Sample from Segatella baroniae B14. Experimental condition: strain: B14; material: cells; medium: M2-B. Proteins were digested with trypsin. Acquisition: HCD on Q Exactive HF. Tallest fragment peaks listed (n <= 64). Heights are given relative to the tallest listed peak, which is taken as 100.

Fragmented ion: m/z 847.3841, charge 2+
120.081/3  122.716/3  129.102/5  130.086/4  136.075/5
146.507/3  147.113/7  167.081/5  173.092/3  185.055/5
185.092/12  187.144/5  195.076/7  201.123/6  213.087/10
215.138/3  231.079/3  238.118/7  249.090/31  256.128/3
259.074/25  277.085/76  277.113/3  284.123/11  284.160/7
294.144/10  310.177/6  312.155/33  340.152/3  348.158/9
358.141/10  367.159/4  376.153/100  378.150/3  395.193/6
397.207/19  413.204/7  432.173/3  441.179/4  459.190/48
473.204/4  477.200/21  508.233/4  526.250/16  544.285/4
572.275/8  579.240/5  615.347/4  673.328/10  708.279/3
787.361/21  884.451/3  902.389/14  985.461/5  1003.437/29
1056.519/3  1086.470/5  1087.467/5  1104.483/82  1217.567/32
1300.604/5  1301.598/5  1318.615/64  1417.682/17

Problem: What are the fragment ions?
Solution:
147.11 → y1
310.18 → y2
397.21 → y3
526.25 → y4
787.36 → y6
902.39 → y7
1003.44 → y8
1104.48 → y9
1217.57 → y10
1318.62 → y11
1417.68 → y12
277.09 → b2
376.15 → b3
477.20 → b4
129.10 → y1-H2O
130.09 → y1-NH3
1086.47 → y9-H2O
1087.47 → y9-NH3
1300.60 → y11-H2O
1301.60 → y11-NH3
213.09 → b2-CH4SO
259.07 → b2-H2O
312.16 → b3-CH4SO
358.14 → b3-H2O
413.20 → b4-CH4SO
459.19 → b4-H2O
572.28 → b5-H2O
249.09 → a2
348.16 → a3
187.14 → int(TI-CO)
201.12 → int(VT)
215.14 → int(TI)
432.17 → int(TTDN)
120.08 → imm. F
136.08 → imm. Y

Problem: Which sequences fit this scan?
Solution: M(ox)EVTITTDNFESYK, probability 99%

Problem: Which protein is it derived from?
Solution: Thioredoxin (trx, D8DVT8), residues 1 to 14.

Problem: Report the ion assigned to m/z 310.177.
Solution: Identity of m/z 310.177: y2 - the last 2 residues (YK), charge 1+.

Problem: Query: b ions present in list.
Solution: b2, b3 and b4.

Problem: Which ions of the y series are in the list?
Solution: y1, y2, y3, y4, y6, y7, y8, y9, y10, y11 and y12.